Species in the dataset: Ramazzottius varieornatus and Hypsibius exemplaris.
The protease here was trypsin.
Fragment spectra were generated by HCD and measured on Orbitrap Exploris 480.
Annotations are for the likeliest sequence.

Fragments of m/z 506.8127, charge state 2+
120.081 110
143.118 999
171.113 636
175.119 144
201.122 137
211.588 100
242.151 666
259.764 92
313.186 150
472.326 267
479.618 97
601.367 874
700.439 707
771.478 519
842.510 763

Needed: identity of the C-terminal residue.
R (arginine).

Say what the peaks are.
175.119 [y1 +R] | 472.326 [y4 +AIL] | 601.367 [y5 +E] | 700.439 [y6 +V] | 771.478 [y7 +A] | 842.510 [y8 +A] | 171.113 [b2 +GL] | 242.151 [b3 +A] | 313.186 [b4 +A] | 143.118 [a2]

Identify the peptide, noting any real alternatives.
GLAAVEAILR
Chance of being right: 0.99

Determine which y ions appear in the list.
y1, y4, y5, y6, y7 and y8.